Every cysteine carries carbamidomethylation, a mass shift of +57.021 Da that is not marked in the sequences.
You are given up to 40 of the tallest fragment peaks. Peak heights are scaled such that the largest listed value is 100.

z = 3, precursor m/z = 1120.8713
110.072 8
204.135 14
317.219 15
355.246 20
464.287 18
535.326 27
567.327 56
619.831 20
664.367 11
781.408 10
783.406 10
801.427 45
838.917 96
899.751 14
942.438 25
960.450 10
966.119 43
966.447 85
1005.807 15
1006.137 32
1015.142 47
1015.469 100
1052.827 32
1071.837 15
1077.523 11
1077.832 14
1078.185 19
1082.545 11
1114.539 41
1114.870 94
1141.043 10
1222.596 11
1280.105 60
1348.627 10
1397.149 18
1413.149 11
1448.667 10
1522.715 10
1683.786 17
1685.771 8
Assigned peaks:
204.135	y(2) +GK
317.219	y(3) +L
464.287	y(4) +F
535.326	y(5) +A
664.367	y(6) +E
801.427	y(7) +H
1683.786	y(14)
1397.149	y(24)^2+
355.246	b(3) +VVR
567.327	b(5) +PD
783.406	b(7) +SE
1082.545	b(10) +LGE
619.831	b(11)^2+ +R
781.408	b(14)^2+ +PPE
838.917	b(15)^2+ +D
1141.043	b(20)^2+
1222.596	b(21)^2+ +Y
1280.105	b(22)^2+ +D
1348.627	b(23)^2+ +H
1413.149	b(24)^2+ +E
1448.667	b(25)^2+ +A
1114.539	parent-H2O^3+
1114.870	parent-NH3^3+
110.072	imm(H)
Proposed sequence: VVRPDSELGERPPEDNQSFQYDHEAFLGK isolated at M+1
Assignment confidence: strong, 90%
Alternatives: none
Calculated monoisotopic mass: 3358.5854 Da; Share of listed intensity explained: 57%; Residues the ladder does not order: V1-R3, P4-D5, S6-E7, L8-E10, P12-E14, N16-Q20, G28-K29

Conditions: Sample organism: Homo sapiens. Proteolysis: trypsin. Acquired with HCD fragmentation.